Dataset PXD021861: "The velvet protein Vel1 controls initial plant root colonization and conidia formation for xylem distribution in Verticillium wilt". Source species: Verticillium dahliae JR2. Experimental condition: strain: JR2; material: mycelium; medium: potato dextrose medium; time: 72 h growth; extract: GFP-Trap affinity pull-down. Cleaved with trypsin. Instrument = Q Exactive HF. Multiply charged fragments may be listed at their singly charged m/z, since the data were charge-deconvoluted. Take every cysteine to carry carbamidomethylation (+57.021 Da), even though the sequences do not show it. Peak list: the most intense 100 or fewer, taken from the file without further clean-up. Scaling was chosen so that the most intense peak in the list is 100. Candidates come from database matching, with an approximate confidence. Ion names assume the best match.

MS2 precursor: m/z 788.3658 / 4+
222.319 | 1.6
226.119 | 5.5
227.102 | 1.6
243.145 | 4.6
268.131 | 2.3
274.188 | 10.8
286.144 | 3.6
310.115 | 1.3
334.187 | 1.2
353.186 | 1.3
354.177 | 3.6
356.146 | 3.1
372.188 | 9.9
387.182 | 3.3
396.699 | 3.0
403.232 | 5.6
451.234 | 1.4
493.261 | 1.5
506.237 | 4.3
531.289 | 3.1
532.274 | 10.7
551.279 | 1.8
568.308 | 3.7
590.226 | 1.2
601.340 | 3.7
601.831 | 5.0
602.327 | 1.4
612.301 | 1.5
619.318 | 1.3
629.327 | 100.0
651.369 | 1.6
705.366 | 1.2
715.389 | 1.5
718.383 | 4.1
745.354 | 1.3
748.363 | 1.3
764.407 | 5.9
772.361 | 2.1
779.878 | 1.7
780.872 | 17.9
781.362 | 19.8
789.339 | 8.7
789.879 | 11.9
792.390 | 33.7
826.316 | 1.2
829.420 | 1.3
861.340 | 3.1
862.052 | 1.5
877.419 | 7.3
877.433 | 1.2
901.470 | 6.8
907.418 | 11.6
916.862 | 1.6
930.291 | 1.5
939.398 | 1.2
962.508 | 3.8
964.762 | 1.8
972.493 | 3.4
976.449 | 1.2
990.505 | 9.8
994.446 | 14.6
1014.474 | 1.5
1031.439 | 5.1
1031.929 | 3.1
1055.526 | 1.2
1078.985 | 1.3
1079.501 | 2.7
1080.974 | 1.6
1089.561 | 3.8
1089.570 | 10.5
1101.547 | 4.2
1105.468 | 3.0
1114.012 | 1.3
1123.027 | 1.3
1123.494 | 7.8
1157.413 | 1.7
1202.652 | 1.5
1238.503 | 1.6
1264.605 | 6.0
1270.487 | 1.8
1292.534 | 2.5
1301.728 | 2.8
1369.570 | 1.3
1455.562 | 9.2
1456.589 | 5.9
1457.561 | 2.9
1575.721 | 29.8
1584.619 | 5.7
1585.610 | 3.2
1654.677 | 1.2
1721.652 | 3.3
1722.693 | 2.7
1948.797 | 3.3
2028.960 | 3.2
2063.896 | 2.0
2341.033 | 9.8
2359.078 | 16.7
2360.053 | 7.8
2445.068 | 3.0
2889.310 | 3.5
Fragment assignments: b2-NH3 (226.119) | int EP (227.102) | b2 (243.145) | y2 (274.188) | int HGD (310.115) | int PVH (334.187) | b6++ (353.186) | b3-H2O (354.177) | int PEE (356.146) | b3 (372.188) | y6++ (396.699) | y3 (403.232) | b4-H2O (451.234) | int PVHGD (506.237) | y4 (532.274) | b5-NH3 (551.279) | b5 (568.308) | b11++ (601.831) | y5-NH3 (612.301) | int PVHGDL (619.318) | y5 (629.327) | b12++ (651.369) | b6 (705.366) | b13++ (715.389) | b7-NH3 (745.354) | y6 (792.390) | y14++ (861.340) | b8 (877.419) | y7 (907.418) | y15-NH3++ (916.862) | a9 (962.508) | b9-H2O (972.493) | y8-H2O (976.449) | b9 (990.505) | y8 (994.446) | b18++ (1014.474) | y17++ (1031.439) | y18++ (1080.974) | b10 (1089.570) | y9-H2O (1105.468) | b20-NH3++ (1114.012) | y9 (1123.494) | b11 (1202.652) | y10 (1238.503) | b12 (1301.728) | y12 (1455.562) | precursor++ (1575.721) | y13 (1584.619) | y13 M+1 (1585.610) | y14 (1721.652) | y16 (1948.797) | b21-H2O (2341.033) | b21 (2359.078)
Top candidate: NKEPVHGDLVLVQHEGCDESDYPEEVR (confidence 99%)
Modifications: only the fixed ones | Precursor error: -0.6 ppm | Intensity explained: 69% | Backbone bonds with an ion: 21 of 26 | Source protein: Peptide hydrolase (BJF96_g6525, A0A2J8EW69) | Organism: Verticillium dahliae | Observed mass: 3149.434 Da | Stretches of unproven order: N1-K2, P4-V5, G7-D8, G16-C17, V26-R27